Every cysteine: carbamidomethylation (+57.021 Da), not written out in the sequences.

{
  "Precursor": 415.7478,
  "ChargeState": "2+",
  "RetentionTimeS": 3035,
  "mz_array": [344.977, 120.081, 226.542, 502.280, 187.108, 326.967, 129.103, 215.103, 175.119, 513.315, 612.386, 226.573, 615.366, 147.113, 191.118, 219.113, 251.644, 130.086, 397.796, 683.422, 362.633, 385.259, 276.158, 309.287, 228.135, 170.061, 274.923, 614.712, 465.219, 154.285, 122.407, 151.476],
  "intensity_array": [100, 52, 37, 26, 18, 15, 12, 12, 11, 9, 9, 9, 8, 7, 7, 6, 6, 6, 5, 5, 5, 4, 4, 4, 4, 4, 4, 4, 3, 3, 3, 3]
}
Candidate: FAVQLPR (very strong, 99%)
Formula: C39H63N11O9 | Matched intensity: 26% | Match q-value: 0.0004
Marked peaks:
m/z 120.081: immonium F
m/z 175.119: y1
m/z 513.315: y4
m/z 612.386: y5
m/z 191.118: a2
m/z 219.113: b2
m/z 683.422: y6
m/z 385.259: y3

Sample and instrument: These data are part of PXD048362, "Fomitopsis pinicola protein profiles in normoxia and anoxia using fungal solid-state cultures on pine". organism=Fomitopsis pinicola. Digestion protease: trypsin. The measurements were made on Orbitrap Exploris 480.